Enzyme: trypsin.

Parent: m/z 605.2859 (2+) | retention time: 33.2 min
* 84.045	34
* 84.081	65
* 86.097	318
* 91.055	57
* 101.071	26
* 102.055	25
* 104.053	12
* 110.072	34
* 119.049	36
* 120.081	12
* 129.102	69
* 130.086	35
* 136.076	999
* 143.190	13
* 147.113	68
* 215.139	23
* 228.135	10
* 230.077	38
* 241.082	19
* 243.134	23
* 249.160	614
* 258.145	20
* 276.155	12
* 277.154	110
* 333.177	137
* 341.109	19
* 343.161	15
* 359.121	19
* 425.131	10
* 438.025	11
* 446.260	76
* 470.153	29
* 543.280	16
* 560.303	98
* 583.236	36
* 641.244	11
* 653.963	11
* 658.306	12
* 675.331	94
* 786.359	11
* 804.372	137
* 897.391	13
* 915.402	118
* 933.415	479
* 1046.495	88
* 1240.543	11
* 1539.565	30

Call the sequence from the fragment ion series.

The precursor is at m/z 605.2859, its charge is 2+, and its neutral mass is 1208.557 Da.

Here is the y series, read from the C-terminus and starting from water plus a proton (19.018):
y1 147.113: +128.095 = K
y2 276.155: +129.042 = E
y3 333.177: +57.022 = G
y4 446.260: +113.083 = L/I
y5 560.303: +114.043 = N
y6 675.331: +115.028 = D
y7 804.372: +129.041 = E
y8 933.415: +129.043 = E
y9 1046.495: +113.080 = L/I
Delta (MH+ - last y): 163.07 = Y

With a calculated mass of 1208.556 Da, YLEEDNLGEK is the matched peptide. Note that the steps do not separate L from I.

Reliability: 99%
Annotation: 84.045: immonium E-H2O, 84.081: immonium K-NH3, 86.097: immonium L/I, 102.055: immonium E, 129.102: y1-H2O, 130.086: y1-NH3, 136.076: immonium Y, 147.113: y1, 215.139: int. LE-CO, 228.135: int. NL, 230.077: int. DN, 243.134: int. LE, 249.160: a2, 258.145: y2-H2O, 276.155: y2, 277.154: b2, 333.177: y3, 341.109: int. EDN-H2O, 343.161: int. DNL, 359.121: int. EDN, 446.260: y4, 543.280: y5-NH3, 560.303: y5, 658.306: y6-NH3, 675.331: y6, 786.359: y7-H2O, 804.372: y7, 915.402: y8-H2O, 933.415: y8, 1046.495: y9